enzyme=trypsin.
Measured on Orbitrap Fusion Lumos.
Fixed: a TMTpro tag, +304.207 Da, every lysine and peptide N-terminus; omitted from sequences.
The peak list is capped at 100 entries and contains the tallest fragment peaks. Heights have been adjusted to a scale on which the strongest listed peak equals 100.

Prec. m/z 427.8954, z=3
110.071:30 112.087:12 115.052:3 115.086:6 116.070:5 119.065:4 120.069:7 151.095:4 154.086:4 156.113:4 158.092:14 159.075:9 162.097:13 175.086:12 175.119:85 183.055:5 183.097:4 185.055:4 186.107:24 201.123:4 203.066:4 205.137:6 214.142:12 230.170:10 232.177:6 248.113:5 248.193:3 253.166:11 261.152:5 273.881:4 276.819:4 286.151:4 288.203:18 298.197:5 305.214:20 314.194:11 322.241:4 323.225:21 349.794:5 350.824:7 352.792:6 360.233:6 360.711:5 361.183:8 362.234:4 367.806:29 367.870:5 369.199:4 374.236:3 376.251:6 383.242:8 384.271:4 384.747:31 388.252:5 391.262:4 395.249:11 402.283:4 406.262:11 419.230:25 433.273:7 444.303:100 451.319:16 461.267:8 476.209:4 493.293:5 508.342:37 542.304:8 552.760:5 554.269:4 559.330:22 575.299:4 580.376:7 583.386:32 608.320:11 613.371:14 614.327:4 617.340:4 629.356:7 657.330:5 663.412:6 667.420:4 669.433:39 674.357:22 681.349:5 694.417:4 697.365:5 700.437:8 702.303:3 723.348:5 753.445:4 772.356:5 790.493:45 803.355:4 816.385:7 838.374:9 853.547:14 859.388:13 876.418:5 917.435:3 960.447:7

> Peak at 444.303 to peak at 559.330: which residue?
With a residue mass of 115.027, aspartate (D) matches the gap of 115.027.

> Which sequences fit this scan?
TSDDDLRR
ID confidence: secure, 99%

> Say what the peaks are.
{"175.12": "y1", "444.30": "y3", "559.33": "y4", "674.36": "y5", "876.42": "y7", "406.26": "b1", "493.29": "b2", "608.32": "b3", "723.35": "b4", "838.37": "b5", "158.09": "y1-NH3", "314.19": "y2-NH3", "214.14": "y3-NH3^2+", "542.30": "y4-NH3", "657.33": "y5-NH3", "772.36": "y6-NH3", "859.39": "y7-NH3", "112.09": "immonium R-NH3", "305.21": "whole tag"}

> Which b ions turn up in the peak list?
b1, b2, b3, b4 and b5.